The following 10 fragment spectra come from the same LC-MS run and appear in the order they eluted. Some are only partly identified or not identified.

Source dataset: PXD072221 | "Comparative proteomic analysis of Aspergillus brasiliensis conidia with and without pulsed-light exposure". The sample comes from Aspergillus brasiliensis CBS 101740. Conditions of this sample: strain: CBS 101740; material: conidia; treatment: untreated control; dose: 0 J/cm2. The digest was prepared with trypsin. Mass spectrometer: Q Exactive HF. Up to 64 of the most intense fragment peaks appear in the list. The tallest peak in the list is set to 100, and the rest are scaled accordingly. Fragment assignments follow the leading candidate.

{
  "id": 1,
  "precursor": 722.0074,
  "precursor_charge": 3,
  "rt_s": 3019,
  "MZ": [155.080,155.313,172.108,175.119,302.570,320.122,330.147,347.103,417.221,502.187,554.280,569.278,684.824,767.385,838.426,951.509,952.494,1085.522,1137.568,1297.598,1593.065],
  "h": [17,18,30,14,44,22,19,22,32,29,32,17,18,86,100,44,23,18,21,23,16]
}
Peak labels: 172.108 [a(2)]; 175.119 [y(1)]; 320.122 [FDG internal]; 330.147 [b(3)-NH3]; 347.103 [C(+57.02)GE internal]; 417.221 [y(4)]; 502.187 [b(5)-NH3]; 554.280 [y(5)]; 684.824 [y(14) 2+]; 767.385 [y(8)]; 838.426 [y(9)]; 951.509 [y(10)]; 1137.568 [y(12)]; 1297.598 [y(13)]
Candidate sequences:
1. QAFDGLYAC(+57.02)GELAGGVHGANR as its M+1 isotope | fairly confident, 90%
Mods: carbamidomethylation on C9
Molecular formula: C92H139N29O30S
Matched intensity: 76%
Observed mass: 2163.000 Da (M+1 peak)

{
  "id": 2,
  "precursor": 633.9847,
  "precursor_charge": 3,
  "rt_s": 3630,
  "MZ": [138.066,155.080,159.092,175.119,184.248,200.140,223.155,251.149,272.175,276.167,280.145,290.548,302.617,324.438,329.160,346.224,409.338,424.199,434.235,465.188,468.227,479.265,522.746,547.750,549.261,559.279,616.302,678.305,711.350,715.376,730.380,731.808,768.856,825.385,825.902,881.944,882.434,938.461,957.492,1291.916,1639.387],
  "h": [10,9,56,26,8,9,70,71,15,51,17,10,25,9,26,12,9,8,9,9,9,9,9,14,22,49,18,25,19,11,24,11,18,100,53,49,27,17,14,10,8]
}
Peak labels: 155.080 [PG internal]; 175.119 [y(1)]; 223.155 [a(2)]; 251.149 [b(2)]; 276.167 [y(2)]; 280.145 [y(5) 2+]; 346.224 [b(3)-H2O]; 479.265 [b(4)]; 522.746 [b(9) 2+]; 547.750 [y(10) 2+]; 559.279 [y(5)]; 711.350 [y(13) 2+]; 768.856 [y(14) 2+]; 881.944 [y(16) 2+]; 957.492 [y(9)]
Candidate sequences:
1. HLLDLVDDTPVTPGETR and a sodium ion in place of a proton (+21.982 Da), position not fixed by the fragments | fairly confident, 90%
Observed mass: 1898.932 Da

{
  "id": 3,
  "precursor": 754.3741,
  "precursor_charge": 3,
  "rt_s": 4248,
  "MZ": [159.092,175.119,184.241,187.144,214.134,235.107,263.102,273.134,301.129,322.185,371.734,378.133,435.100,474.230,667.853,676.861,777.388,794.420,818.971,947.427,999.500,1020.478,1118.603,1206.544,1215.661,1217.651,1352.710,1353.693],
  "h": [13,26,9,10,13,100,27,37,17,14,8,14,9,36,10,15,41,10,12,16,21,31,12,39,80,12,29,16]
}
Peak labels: 175.119 [y(1)]; 235.107 [a(2)]; 263.102 [b(2)]; 322.185 [AIH internal]; 378.133 [b(3)]; 667.853 [y(12)-H2O 2+]; 676.861 [y(12) 2+]; 999.500 [y(18) 2+]; 1118.603 [y(10)]; 1215.661 [y(11)]; 1352.710 [y(12)]
Candidate sequences:
1. DFDSC(+57.02)VAIHPTSAEELVTLR as its M+1 isotope | fairly confident, 90%
Mods: carbamidomethylation on C5
Molecular formula: C97H154N26O34S
Matched intensity: 52%
Observed mass: 2260.100 Da (M+1 peak)

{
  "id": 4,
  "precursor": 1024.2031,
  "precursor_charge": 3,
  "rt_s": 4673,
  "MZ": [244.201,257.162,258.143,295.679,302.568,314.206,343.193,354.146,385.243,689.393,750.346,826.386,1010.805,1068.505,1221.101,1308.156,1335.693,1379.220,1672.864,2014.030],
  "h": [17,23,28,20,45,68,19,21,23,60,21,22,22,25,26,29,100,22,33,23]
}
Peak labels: 257.162 [y(2)-H2O]; 258.143 [y(2)-NH3]; 314.206 [b(3)]; 385.243 [b(4)]; 689.393 [y(6)]; 1221.101 [y(22)-NH3 2+]; 1335.693 [y(12)]; 1672.864 [y(15)]
Candidate sequences:
1. SLLAAGVNEDNITVHTVPGSYELPFAVQK as its M+1 isotope | tentative, 50%
2. SLLAAGVNEDN(+0.98)ITVHTVPGSYELPFAVQK | doubtful, 5%
3. SLLAAGVN(+0.98)EDNITVHTVPGSYELPFAVQK | doubtful, 5%
Observed mass: 3069.587 Da (M+1 peak)

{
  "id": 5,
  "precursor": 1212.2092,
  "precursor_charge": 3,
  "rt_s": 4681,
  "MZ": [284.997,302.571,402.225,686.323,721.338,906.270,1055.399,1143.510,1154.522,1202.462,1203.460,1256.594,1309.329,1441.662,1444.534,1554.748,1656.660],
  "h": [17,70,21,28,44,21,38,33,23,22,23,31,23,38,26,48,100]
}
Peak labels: 721.338 [b(14) 2+]; 1055.399 [y(10)]; 1143.510 [b(11)]; 1202.462 [y(11)]; 1203.460 [y(11) iso1]; 1256.594 [b(12)]; 1441.662 [b(14)]; 1554.748 [b(15)]; 1656.660 [y(16)]
Candidate sequences:
1. AVQTFAGHESDINAIQFFPDGNAFGTGSDDTSC(+57.02)R as its M+2 isotope | tentative, 60%
Observed mass: 3633.606 Da (M+2 peak)

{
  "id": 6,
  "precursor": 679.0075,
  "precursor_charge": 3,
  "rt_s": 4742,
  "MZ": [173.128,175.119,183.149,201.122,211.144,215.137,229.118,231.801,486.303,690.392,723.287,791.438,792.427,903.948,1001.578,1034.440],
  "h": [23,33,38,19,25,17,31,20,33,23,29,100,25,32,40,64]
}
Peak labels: 175.119 [y(1)]; 183.149 [PI-CO internal]; 201.122 [a(2)]; 211.144 [PI internal]; 215.137 [IT internal]; 229.118 [b(2)]; 486.303 [y(4)]; 690.392 [y(6)]; 723.287 [b(7)]; 791.438 [y(7)]; 903.948 [y(17) 2+]; 1001.578 [y(9)]; 1034.440 [b(10)]
Candidate sequences:
1. IDATANDVPDPITGFPTLR plus a sodium ion in place of a proton (+21.982 Da), site not determined | tentative, 40%
Observed mass: 2034.001 Da

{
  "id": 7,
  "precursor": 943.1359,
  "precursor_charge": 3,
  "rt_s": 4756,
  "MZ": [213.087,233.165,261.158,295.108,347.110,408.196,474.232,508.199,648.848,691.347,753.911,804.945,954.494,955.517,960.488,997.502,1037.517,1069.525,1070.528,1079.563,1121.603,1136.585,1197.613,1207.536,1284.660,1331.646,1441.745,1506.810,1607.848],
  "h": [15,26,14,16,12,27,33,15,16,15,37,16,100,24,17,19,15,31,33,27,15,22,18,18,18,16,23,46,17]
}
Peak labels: 213.087 [DP internal]; 233.165 [a(2)]; 261.158 [b(2)]; 295.108 [FM(+15.99) internal]; 408.196 [b(3)]; 474.232 [y(4)]; 648.848 [y(12) 2+]; 753.911 [y(14) 2+]; 954.494 [y(9)]; 1069.525 [y(10)]; 1070.528 [y(20)-NH3 2+]; 1136.585 [y(21) 2+]; 1197.613 [y(11)]; 1506.810 [y(14)]; 1607.848 [y(15)]
Candidate sequences:
1. LFM(+15.99)FDYDGTLTPIVKDPQAAIPSDR as its M+1 isotope | fairly confident, 90%
Mods: oxidation on M3
Molecular formula: C128H196N30O40S
Matched intensity: 64%
Observed mass: 2826.386 Da (M+1 peak)

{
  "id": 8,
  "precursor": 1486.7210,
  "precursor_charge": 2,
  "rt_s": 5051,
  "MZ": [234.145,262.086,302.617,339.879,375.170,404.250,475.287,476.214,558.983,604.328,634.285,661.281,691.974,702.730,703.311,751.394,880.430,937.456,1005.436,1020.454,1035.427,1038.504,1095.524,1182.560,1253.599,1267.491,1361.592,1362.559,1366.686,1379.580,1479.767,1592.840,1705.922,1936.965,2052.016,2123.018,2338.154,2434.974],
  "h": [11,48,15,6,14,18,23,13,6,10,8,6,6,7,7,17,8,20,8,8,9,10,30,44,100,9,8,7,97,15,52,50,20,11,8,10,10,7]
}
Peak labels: 234.145 [y(2)]; 262.086 [b(2)]; 375.170 [b(3)]; 404.250 [y(4)]; 475.287 [y(5)]; 476.214 [b(4)]; 604.328 [y(6)]; 634.285 [b(6)]; 703.311 [b(7)-H2O]; 751.394 [y(7)]; 880.430 [y(8)]; 937.456 [y(9)]; 1035.427 [b(10)]; 1038.504 [y(10)]; 1095.524 [y(11)]; 1182.560 [y(12)]; 1253.599 [y(13)]; 1361.592 [b(13)-H2O]; 1362.559 [b(13)-NH3]; 1366.686 [y(14)]; 1379.580 [b(13)]; 1479.767 [y(15)]; 1592.840 [y(16)]; 1705.922 [y(17)]; 2052.016 [y(20)]; 2338.154 [y(23)]
Candidate sequences:
1. NM(+15.99)ITGTSQADC(+57.02)AILIIASGTGEFEAGISK as its M+1 isotope | confident, 99%
Mods: oxidation on M2 and carbamidomethylation on C11
Molecular formula: C125H207N33O46S2
Matched intensity: 87%
Observed mass: 2971.427 Da (M+1 peak)

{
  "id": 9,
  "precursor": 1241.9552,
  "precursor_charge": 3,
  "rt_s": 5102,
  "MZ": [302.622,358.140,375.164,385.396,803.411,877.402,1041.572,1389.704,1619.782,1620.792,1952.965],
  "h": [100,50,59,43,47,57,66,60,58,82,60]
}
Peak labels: 358.140 [b(3)-NH3]; 375.164 [b(3)]; 803.411 [b(15) 2+]; 1041.572 [y(9)]; 1389.704 [y(12)]; 1619.782 [y(14)]; 1620.792 [y(14) iso1]; 1952.965 [y(17)]
Candidate sequences:
1. NPYPNVDAHSGVLLQYYGLTEANYYTVLFGVSR as its M+3 isotope | tentative, 60%
Observed mass: 3722.844 Da (M+3 peak)

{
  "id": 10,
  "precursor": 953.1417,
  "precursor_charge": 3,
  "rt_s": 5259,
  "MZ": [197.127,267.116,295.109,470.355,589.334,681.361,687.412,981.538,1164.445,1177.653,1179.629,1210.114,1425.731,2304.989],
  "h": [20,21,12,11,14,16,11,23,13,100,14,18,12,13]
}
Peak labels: 197.127 [PV internal]; 267.116 [a(2)]; 295.109 [b(2)]; 589.334 [y(10) 2+]; 687.412 [y(6)]; 981.538 [y(8)]; 1164.445 [b(10)-NH3]; 1177.653 [y(10)]
Candidate sequences:
1. MYTAEGNWDIVGNNIPVFFIQDAIK as its M+2 isotope | tentative, 50%
Observed mass: 2856.403 Da (M+2 peak)